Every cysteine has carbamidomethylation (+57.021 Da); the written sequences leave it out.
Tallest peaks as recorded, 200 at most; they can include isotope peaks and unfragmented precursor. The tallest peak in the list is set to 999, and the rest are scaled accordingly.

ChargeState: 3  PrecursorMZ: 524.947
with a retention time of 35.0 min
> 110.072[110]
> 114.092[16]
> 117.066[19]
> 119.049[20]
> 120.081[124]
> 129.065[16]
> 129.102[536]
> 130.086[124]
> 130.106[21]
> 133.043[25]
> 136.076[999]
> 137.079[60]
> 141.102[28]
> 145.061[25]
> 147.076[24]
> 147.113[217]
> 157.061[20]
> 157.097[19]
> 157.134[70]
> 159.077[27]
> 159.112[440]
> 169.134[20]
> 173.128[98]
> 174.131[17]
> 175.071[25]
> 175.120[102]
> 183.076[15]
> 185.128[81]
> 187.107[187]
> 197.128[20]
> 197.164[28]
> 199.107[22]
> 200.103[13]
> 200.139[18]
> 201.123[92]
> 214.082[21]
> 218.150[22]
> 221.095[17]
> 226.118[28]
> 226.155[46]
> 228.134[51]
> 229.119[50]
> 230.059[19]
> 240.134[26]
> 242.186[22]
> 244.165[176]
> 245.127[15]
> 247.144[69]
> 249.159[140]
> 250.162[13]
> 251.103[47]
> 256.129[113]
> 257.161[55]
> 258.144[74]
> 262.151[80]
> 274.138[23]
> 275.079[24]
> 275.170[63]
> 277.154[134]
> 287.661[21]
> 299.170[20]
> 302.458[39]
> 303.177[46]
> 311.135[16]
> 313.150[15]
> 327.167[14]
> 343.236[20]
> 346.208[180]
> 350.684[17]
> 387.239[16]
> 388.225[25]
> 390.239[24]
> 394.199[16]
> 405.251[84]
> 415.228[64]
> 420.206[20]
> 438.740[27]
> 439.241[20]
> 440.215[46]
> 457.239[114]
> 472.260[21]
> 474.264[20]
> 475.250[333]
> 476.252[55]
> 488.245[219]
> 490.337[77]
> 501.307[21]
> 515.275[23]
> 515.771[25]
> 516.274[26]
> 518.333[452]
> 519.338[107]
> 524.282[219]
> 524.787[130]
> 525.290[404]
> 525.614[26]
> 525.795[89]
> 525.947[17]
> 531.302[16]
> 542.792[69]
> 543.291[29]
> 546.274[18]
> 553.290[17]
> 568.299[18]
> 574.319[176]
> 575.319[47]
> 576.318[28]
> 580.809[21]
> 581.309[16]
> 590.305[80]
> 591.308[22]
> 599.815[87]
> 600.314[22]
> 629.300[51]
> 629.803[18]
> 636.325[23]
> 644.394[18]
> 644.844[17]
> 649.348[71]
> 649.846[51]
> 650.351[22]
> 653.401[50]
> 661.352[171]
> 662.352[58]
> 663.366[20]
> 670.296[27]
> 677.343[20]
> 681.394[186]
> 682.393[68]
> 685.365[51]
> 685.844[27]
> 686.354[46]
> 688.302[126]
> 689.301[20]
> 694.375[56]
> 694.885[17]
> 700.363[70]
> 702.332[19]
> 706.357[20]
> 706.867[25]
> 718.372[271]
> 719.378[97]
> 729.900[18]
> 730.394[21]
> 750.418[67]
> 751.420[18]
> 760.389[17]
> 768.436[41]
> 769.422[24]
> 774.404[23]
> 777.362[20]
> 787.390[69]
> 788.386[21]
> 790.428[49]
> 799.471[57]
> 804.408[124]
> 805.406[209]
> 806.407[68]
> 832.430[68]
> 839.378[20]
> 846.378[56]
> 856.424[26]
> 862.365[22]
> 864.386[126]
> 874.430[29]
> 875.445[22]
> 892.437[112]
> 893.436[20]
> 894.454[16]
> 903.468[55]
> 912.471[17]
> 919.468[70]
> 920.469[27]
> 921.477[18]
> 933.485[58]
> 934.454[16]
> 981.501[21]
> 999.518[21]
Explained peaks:
y1: 147.113
y2: 275.170
y3: 346.208
y4: 475.250
y5: 574.319
y5(2+): 287.661
y6: 661.352
y7: 718.372
y8: 805.406
y9: 892.437
b2: 242.186
b3: 405.251
b4: 518.333
b5: 681.394
b6: 768.436
b9: 999.518
y1-H2O: 129.102
y1-NH3: 130.086
y2-H2O: 257.161
y2-NH3: 258.144
y4-H2O: 457.239
y7-H2O: 700.363
y7-H2O(2+): 350.684
y8-H2O: 787.390
y8-H2O(2+): 394.199
y9-H2O: 874.430
b3-H2O: 387.239
b3-NH3: 388.225
b4-NH3: 501.307
b6-H2O: 750.418
b9-H2O: 981.501
a4: 490.337
a5: 653.401
SG-CO internal: 117.066
SG internal: 145.061
SS-CO internal: 147.076
SS-H2O internal: 157.061
SV-CO internal: 159.112
SS internal: 175.071
SV internal: 187.107
AQ internal: 200.103
VE-CO internal: 201.123
VE internal: 229.119
LY-CO internal: 249.159
YS internal: 251.103
LY internal: 277.154
LYI internal: 390.239
YIY internal: 440.215
immonium Y: 136.076
y1-H2O iso1: 130.106
immonium Y iso1: 137.079
LY-CO internal iso1: 250.162
y4 iso1: 476.252
b4 iso1: 519.338
y5 iso1: 575.319
y5 iso2: 576.318
y6 iso1: 662.352
b5 iso1: 682.393
y7 iso1: 719.378
b6-H2O iso1: 751.420
y8 iso1: 806.407
y9 iso1: 893.436
Peptide: KLYIYSSGSVEAQK [0.99]
Mods: none
Formula: C71H113N17O23
Calculated mass: 1571.8195 Da
Explained intensity: 57%
Bonds covered: 12 of 13
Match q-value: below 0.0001
Protein: Enolase-phosphatase E1 (A0A7M7Q3N3)
Organism: Nasonia vitripennis
Observed mass: 1571.819 Da
Order not fixed by the main ion series: K1-L2

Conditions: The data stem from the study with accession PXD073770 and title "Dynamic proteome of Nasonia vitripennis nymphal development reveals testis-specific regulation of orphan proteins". The sample derives from Nasonia vitripennis. Proteins were subjected to digestion with trypsin. Recorded on Q Exactive HF.